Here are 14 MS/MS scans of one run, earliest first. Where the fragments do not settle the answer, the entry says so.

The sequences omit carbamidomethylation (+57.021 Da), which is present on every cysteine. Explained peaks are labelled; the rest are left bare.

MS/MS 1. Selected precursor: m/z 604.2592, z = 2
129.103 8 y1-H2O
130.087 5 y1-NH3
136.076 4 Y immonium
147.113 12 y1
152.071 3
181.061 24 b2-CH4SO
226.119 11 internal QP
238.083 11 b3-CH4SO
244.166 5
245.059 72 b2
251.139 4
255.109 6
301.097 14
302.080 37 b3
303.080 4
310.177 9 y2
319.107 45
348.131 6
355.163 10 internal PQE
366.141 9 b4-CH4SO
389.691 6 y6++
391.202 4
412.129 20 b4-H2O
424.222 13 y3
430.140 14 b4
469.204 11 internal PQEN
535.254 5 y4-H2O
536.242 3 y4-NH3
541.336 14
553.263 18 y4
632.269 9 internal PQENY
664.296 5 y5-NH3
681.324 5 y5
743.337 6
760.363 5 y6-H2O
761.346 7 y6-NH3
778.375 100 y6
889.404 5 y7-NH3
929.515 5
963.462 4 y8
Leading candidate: M(ox)N(-nh3)GQPQENYK, probability 75%

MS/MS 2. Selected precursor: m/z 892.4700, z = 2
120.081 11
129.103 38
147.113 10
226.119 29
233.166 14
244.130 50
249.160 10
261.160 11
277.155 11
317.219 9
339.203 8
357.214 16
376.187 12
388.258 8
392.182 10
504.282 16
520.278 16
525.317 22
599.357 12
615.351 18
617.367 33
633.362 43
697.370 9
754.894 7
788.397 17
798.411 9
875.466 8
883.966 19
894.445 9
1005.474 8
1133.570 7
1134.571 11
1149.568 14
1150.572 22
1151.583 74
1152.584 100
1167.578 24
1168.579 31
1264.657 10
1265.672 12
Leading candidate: none found

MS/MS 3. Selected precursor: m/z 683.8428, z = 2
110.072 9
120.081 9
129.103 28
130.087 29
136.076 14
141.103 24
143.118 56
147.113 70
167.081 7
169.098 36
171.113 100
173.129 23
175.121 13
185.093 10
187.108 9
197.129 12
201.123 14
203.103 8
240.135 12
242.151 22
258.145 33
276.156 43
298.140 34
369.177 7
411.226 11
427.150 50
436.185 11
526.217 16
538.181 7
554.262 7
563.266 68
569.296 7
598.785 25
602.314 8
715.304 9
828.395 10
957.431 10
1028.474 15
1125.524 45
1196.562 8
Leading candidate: no peptide assigned

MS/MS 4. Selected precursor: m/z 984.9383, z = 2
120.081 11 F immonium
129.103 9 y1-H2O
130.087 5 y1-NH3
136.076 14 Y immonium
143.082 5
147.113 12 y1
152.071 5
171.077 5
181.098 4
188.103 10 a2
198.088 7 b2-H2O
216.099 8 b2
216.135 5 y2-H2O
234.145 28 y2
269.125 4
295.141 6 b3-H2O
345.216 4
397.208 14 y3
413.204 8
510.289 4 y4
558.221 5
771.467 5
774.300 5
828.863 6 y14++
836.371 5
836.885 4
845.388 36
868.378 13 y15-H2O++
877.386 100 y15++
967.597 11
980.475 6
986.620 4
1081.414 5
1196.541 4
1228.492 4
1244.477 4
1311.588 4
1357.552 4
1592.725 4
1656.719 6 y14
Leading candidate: NTPPTM(diox)DTDGSYFLYSK, probability 40%

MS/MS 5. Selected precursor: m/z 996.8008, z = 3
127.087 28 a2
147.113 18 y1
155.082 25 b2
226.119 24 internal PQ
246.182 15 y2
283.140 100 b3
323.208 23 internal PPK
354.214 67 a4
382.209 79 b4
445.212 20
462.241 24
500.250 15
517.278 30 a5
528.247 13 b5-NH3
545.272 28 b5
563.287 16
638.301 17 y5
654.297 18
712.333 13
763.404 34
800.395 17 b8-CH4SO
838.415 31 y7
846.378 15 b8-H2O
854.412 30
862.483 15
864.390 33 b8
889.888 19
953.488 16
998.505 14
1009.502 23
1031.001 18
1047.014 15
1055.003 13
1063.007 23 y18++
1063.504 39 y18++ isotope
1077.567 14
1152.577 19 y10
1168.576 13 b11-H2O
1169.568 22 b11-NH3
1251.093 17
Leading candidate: GPQVYTM(ox)APPKEEM(diox)TQSQVSITCMVK, probability 35%

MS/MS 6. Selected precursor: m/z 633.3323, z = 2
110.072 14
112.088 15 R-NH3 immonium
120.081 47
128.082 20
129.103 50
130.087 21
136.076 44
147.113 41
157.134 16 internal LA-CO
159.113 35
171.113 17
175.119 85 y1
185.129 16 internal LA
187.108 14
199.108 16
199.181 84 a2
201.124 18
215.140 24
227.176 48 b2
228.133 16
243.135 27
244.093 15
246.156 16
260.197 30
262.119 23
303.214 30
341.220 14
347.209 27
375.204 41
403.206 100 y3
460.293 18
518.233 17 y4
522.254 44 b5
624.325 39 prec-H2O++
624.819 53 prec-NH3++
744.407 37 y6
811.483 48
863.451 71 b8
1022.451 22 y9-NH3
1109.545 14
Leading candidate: LLASDLLDNNR, carrying a sodium ion in place of a proton (+21.982 Da) at an undetermined site, probability 90%
From protein: Inhibitor of nuclear factor kappa-B kinase subunit epsilon (IKBKE, Q14164) | Protein positions: 692-702

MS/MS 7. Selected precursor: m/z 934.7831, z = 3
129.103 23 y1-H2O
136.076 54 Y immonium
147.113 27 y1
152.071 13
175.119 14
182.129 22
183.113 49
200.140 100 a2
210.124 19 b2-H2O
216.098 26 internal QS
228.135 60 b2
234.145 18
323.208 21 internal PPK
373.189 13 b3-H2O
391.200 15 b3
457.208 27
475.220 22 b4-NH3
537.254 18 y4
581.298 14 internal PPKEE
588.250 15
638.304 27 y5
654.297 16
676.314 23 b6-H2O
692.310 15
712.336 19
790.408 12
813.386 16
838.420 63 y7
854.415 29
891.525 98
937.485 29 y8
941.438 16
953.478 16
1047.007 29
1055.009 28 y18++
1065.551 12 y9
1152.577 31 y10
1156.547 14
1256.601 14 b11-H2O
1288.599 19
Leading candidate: QVYTMAPPKEEM(ox)TQSQVSITCMVK, probability 75%; or QVYTM(ox)APPKEEMTQSQVSITCMVK, probability 5%
The site of the modification is ambiguous.

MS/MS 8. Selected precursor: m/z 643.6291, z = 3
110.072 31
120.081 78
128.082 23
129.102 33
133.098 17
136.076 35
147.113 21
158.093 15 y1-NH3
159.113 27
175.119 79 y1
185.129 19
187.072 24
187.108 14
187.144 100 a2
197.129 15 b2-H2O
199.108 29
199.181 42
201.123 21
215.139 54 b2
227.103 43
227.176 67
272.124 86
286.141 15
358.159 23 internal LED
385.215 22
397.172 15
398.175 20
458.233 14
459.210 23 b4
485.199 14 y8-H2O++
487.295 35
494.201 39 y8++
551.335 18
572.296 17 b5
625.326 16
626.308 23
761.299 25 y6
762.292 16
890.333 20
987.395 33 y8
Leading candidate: TLEDILADAPESQN(-nh3)NCR, probability 15%; or TLEDILADAPESQNN(-nh3)CR, probability 15%; or TLEDILADAPESQ(-nh3)NNCR, probability 5%
The site of the modification is ambiguous.

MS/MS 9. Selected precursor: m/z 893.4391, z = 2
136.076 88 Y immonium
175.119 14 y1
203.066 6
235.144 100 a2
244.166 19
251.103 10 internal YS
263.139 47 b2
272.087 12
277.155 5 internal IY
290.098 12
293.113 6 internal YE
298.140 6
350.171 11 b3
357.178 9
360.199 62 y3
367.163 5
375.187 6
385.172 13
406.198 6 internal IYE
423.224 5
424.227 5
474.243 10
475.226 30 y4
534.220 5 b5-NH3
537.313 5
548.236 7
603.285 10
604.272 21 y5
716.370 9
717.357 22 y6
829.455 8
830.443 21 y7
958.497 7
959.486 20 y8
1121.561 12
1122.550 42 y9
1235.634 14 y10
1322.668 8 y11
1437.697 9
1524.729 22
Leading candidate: VYSNSIYELLEN(deam)GQR, probability 99%
PTMs: deamidation on N12 | From protein: Stimulator of interferon genes protein (STING1, Q86WV6) | Protein positions: 239-253

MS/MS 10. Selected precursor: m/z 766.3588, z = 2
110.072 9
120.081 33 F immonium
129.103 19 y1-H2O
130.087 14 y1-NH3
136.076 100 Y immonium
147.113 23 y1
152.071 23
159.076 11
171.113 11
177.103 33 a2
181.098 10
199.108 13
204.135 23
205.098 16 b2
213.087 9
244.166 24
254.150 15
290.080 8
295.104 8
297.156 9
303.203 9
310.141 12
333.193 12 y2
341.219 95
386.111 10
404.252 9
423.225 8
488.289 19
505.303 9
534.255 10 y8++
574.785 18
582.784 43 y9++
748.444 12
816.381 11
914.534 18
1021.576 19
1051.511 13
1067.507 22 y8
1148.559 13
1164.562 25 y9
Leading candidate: GFYPP(ox)DIYTEWK, probability 30%

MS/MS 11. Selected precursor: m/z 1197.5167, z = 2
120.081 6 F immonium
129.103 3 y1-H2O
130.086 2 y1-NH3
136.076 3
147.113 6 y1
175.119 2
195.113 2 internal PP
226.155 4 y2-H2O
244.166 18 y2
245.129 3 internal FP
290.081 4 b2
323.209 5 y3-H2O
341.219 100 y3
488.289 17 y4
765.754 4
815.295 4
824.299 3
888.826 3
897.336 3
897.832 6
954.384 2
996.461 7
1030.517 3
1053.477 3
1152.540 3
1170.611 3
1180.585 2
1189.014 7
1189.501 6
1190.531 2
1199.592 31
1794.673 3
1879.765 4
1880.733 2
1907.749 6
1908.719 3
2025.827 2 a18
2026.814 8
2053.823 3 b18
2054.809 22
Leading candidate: ECNPCGCTGSEVSSVFIFPPK + a sodium ion in place of a proton (+21.982 Da) (site open), probability 40%

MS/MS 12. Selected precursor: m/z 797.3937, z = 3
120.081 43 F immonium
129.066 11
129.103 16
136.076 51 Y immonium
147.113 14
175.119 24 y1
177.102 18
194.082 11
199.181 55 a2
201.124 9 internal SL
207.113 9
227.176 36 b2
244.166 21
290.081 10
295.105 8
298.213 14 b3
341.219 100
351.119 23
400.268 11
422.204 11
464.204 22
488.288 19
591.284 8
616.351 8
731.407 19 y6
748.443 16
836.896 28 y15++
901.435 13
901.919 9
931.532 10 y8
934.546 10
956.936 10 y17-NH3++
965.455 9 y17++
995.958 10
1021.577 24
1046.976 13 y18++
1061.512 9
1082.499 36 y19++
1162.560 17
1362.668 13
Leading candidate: LIAYQEPADDSSFSLSQEVLR, carrying a sodium ion in place of a proton (+21.982 Da) at an undetermined site, probability 40%

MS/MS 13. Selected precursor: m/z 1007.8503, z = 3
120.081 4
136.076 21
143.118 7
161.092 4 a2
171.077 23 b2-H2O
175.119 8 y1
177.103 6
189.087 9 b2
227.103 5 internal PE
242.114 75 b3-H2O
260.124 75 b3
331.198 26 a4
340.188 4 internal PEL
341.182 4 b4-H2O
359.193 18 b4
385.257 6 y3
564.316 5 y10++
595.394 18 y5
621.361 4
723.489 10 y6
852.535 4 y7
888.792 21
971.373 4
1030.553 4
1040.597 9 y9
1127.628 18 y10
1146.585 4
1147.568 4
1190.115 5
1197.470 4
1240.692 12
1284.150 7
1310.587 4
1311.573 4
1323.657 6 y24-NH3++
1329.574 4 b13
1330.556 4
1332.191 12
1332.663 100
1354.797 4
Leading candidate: TSAVPSTSTMSQEPELLISGMEKPLPLR + a sodium ion in place of a proton (+21.982 Da) (site open), probability 40%

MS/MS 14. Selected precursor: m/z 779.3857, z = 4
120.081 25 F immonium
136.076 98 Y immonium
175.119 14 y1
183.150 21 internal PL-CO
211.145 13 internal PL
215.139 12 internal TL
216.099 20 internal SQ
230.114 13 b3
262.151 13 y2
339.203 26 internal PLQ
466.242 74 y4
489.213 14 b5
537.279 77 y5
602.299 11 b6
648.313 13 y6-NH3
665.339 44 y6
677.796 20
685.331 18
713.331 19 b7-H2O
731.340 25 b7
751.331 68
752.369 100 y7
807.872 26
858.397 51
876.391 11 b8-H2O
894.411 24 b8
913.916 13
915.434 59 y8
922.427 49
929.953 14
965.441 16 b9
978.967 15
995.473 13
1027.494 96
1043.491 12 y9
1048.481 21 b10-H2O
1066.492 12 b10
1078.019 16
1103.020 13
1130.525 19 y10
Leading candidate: AGTCVLEYATPLQTLFAM(ox)SQYSQAGFSR as its M+1 isotope, probability 65%; or AGTCVLEYATP(ox)LQTLFAMSQYSQAGFSR as its M+1 isotope, probability 25%
The site of the modification is ambiguous.
From protein: Stimulator of interferon genes protein (STING1, Q86WV6) | Protein positions: 254-281

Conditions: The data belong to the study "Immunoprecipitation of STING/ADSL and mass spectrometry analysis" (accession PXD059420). The sample was prepared from Homo sapiens. The study looks for proteins that interact with STING under hypoxia in a breast cancer cell line, using anti-Flag immunoprecipitation of Flag-STING followed by gel separation and LC-MS/MS. It also maps phosphorylation of purified ADSL by IKKβ in an in vitro kinase assay. Experimental condition: strain: BT-549; material: cells; genotype: Flag-STING expression; treatment: anti-Flag immunoprecipitation. Protein cleavage by trypsin. Tandem mass spectra were obtained on LTQ Orbitrap Elite by means of HCD fragmentation.